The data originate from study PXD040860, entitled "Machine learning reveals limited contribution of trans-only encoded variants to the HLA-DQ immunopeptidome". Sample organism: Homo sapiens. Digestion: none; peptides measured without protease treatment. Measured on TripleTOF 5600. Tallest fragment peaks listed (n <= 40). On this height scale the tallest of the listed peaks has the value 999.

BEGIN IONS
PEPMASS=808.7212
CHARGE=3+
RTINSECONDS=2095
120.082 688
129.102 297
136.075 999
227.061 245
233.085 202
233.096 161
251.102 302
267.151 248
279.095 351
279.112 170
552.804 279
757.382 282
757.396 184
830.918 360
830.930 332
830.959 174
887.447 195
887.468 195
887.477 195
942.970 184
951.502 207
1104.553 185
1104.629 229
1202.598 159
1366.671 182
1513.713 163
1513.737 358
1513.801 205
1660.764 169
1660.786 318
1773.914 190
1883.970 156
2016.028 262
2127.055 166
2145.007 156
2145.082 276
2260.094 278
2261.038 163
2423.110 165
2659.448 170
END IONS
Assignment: YDEDQLFFFDFSQNTRVPR (0.90)
Monoisotopic mass: 2423.1182 Da
Matched intensity: 55%
Cleavages seen: 8 of 18
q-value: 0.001
Precursor neutral mass: 2423.142 Da
Explained peaks: {"immonium Y": 136.075, "immonium F": 120.082, "y13²⁺": 830.918, "y12": 1513.737, "b2": 279.095, "y13": 1660.786, "a2": 251.102, "y12²⁺": 757.382, "y9²⁺": 552.804, "y15²⁺": 951.502, "y14²⁺": 887.447, "y14": 1773.914, "y9": 1104.553, "y15-NH3²⁺": 942.970, "y11": 1366.671, "y18": 2261.038, "y10-NH3": 1202.598, "y15-H2O": 1883.970}